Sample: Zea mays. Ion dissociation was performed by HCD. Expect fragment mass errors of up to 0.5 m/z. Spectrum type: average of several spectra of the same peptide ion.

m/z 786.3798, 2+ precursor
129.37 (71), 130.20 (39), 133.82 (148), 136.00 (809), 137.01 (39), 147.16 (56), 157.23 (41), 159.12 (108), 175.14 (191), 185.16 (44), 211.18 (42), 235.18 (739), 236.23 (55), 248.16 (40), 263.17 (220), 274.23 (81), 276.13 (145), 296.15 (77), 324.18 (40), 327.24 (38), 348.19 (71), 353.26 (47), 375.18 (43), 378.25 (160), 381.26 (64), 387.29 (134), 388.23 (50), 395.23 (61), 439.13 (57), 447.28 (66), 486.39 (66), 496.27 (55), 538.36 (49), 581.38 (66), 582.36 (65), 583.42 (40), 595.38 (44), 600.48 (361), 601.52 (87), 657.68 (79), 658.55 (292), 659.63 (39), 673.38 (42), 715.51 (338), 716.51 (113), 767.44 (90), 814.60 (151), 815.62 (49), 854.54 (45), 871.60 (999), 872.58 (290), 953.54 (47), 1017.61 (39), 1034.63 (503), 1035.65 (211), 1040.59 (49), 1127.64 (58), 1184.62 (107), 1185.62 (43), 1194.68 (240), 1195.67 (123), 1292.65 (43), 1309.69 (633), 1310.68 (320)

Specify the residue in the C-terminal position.
Arginine [R].

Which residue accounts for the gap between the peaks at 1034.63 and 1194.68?
Gap of 160.05 observed, consistent with residue mass 160.03 for cysteine (C) with carbamidomethylation.

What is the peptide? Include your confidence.
YVDC[+57.0215]YGVDNVLVR
Probability correct: 0.99
Other candidates: n/a

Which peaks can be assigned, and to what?
175.14 -> y1 | 274.23 -> y2 | 387.29 -> y3 | 486.39 -> y4 | 600.48 -> y5 | 715.51 -> y6 | 814.60 -> y7 | 871.60 -> y8 | 1034.63 -> y9 | 1194.68 -> y10 | 1309.69 -> y11 | 263.17 -> b2 | 378.25 -> b3 | 538.36 -> b4 | 157.23 -> y1-H2O | 854.54 -> y8-NH3 | 1017.61 -> y9-NH3 | 1292.65 -> y11-NH3 | 235.18 -> a2 | 673.38 -> a5 | 388.23 -> y3 isotope | 601.52 -> y5 isotope | 716.51 -> y6 isotope | 815.62 -> y7 isotope | 872.58 -> y8 isotope | 1035.65 -> y9 isotope | 1195.67 -> y10 isotope | 1310.68 -> y11 isotope